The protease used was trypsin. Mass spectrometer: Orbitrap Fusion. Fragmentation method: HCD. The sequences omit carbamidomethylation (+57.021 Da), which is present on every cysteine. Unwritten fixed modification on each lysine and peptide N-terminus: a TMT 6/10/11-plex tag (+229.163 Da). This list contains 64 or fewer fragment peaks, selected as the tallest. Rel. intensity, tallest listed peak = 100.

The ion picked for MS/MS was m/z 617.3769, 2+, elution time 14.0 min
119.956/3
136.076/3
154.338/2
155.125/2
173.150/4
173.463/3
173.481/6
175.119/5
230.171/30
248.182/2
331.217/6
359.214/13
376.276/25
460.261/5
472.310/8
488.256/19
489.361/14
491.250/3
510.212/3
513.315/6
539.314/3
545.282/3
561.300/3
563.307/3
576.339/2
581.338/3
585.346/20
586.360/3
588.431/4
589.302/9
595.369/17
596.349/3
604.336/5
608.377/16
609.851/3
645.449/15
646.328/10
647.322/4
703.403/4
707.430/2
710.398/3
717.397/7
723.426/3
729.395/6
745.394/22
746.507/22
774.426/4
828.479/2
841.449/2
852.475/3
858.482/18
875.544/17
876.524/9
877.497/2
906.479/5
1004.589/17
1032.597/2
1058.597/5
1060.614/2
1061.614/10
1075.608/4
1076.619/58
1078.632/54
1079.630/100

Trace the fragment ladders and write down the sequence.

Precursor record: m/z 617.3769 | charge 2+ | neutral mass 1232.739 Da.

y series | from C-terminus | start H2O + H+ (19.018):
y1 376.276: +357.258 = K(+229.16)
y2 489.361: +113.085 = L/I
y3 588.431: +99.070 = V
y4 645.449: +57.018 = G
y5 746.507: +101.058 = T
y6 875.544: +129.037 = E
Spacing between the final y ion and MH+: 358.20 = E with the terminal +229.16

b series, reading in from the N-terminus, initial value a proton (1.007):
b1 359.214: +358.207 = E with the terminal +229.16
b2 488.256: +129.042 = E
b3 589.302: +101.046 = T
b4 646.328: +57.026 = G
b5 745.394: +99.066 = V
b6 858.482: +113.088 = L/I
From the last b ion up to MH+ less water: 357.25 = K(+229.16)

Matched to EETGVLK, 1232.738 Da calc. Telling L from I takes more than these masses.

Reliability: very high
Assignments: 230.171 (whole tag) | 331.217 (a1) | 359.214 (b1) | 376.276 (y1) | 460.261 (a2) | 488.256 (b2) | 489.361 (y2) | 561.300 (a3) | 588.431 (y3) | 589.302 (b3) | 608.377 (parent-H2O++) | 645.449 (y4) | 646.328 (b4) | 717.397 (a5) | 745.394 (b5) | 746.507 (y5) | 858.482 (b6) | 875.544 (y6)